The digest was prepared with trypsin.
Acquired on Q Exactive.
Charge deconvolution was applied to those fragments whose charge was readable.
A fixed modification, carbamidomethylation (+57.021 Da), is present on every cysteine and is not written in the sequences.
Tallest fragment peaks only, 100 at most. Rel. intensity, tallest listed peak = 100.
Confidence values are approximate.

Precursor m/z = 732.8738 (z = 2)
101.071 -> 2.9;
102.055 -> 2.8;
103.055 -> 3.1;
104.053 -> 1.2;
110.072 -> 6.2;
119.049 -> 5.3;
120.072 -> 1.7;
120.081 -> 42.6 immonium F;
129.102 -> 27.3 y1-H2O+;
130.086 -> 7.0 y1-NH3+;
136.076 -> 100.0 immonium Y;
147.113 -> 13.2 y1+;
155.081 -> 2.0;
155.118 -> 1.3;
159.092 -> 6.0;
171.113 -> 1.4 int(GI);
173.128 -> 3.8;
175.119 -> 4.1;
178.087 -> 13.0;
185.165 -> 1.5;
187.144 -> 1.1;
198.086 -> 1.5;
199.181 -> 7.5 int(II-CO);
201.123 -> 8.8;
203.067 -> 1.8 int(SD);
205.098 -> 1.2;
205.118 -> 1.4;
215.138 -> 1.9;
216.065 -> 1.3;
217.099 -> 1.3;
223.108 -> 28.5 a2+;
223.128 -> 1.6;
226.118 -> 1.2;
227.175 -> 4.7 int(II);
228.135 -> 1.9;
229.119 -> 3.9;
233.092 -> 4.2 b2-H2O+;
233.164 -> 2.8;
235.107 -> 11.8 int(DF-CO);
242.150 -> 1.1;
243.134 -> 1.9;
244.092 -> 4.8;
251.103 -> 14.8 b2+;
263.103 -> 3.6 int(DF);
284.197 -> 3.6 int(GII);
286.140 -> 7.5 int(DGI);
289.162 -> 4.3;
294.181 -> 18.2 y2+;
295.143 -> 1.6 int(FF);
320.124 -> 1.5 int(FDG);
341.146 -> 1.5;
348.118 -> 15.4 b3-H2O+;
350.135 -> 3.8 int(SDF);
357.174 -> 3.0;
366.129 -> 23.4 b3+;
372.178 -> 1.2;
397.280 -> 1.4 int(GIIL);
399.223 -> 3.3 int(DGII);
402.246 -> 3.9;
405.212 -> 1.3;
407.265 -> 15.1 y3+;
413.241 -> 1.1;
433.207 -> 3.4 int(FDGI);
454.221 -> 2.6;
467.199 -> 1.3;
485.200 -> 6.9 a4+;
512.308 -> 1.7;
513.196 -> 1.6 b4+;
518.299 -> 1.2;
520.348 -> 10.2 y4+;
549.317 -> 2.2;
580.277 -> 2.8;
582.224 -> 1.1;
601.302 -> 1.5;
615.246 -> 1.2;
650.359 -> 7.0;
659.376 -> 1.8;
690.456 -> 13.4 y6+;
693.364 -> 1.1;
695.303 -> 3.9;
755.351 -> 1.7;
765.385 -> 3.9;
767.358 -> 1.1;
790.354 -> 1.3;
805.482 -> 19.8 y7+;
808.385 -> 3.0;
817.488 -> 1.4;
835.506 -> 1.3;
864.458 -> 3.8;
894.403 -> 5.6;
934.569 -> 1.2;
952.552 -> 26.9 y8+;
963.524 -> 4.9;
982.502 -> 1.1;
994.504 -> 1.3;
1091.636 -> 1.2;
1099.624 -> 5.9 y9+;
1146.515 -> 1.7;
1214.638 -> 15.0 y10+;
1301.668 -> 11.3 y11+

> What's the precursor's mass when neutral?
The calculation (m/z − 1.00728) × 2 returns 1463.733 Da.

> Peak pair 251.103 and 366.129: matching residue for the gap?
The difference is 115.026, which corresponds to aspartate (D), residue mass 115.027.

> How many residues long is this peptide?
The peptide has 12 residues.

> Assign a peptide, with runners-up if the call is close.
1. YSDFFDGIILFK | 0.99

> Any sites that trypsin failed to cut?
No, none.

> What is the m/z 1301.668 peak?
The peak at m/z 1301.668 is the ion y11+, which here means the last 11 residues (SDFFDGIILFK), charge 1+.